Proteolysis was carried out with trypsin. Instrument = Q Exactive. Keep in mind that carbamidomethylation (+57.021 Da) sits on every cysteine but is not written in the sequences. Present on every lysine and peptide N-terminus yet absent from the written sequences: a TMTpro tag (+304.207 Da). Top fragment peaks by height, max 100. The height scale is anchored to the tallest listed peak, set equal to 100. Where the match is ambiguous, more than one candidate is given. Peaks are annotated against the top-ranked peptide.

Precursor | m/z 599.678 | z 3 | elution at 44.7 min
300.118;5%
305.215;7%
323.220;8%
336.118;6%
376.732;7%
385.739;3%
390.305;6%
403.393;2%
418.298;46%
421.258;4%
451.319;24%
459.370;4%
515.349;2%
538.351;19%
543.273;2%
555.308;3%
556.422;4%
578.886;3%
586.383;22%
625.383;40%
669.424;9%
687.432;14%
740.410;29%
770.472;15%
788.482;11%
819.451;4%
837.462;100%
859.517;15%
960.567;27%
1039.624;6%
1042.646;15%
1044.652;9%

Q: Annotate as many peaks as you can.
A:
* 451.319 = y1 +K
* 538.351 = y2 +S
* 625.383 = y3 +S
* 740.410 = y4 +D
* 837.462 = y5 +P
* 418.298 = b1 +L
* 515.349 = b2 +P
* 586.383 = b3 +A
* 687.432 = b4 +T
* 788.482 = b5 +T
* 859.517 = b6 +A
* 960.567 = b7 +T
* 819.451 = y5-H2O
* 669.424 = b4-H2O
* 770.472 = b5-H2O
* 390.305 = a1
* 300.118 = int PDS
* 543.273 = int PATTAT
* 305.215 = tag ion

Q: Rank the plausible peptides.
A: LPATTATPDSSK
Estimated confidence: 0.99
Other contenders: none

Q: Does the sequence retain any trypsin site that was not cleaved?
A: No, none.

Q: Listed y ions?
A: y1, y2, y3, y4 and y5.